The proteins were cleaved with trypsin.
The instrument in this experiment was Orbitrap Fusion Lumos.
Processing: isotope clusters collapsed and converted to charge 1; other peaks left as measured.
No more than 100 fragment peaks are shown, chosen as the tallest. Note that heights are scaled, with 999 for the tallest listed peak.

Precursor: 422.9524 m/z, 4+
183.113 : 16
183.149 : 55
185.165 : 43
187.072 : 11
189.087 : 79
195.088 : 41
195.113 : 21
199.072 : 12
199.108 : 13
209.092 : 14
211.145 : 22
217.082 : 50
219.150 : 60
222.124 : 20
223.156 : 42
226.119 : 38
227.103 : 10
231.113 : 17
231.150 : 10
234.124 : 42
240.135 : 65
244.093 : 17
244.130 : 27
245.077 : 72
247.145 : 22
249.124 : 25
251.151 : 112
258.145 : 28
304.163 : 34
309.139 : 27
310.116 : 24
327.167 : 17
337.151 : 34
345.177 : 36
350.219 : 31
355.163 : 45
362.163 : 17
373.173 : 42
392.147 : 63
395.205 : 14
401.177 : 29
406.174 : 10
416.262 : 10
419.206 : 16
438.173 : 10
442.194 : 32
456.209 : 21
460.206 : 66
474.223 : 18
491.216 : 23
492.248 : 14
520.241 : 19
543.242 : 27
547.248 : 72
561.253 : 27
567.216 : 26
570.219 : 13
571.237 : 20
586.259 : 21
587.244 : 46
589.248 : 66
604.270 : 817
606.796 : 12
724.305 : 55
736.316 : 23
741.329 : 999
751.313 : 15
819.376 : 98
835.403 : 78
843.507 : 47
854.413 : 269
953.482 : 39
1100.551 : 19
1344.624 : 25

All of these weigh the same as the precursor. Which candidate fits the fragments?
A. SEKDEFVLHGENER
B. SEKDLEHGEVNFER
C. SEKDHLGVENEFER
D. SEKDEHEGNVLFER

Choice A (SEKDEFVLHGENER). Ion types: b and y; matched: 13 for A, 6 for B, 6 for C and 8 for D.

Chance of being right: 0.99
What each peak is:
304.163	y2
547.248	y4
604.270	y5
741.329	y6
854.413	y7
953.482	y8
1100.551	y9
1344.624	y11
217.082	b2
345.177	b3
460.206	b4
589.248	b5
736.316	b6
401.177	y3-NH3
586.259	y5-H2O
587.244	y5-NH3
724.305	y6-NH3
362.163	y6-H2O++
199.072	b2-H2O
327.167	b3-H2O
442.194	b4-H2O
571.237	b5-H2O
189.087	a2
561.253	a5
187.072	internal GE
195.088	internal HG
219.150	internal FV-CO
223.156	internal LH-CO
240.135	internal EK-H2O
244.093	internal EN
244.130	internal KD
245.077	internal DE
247.145	internal FV
251.151	internal LH
258.145	internal EK
350.219	internal VLH
355.163	internal EKD-H2O
373.173	internal EKD
392.147	internal DEF
438.173	internal HGEN
491.216	internal DEFV
520.241	internal KDEF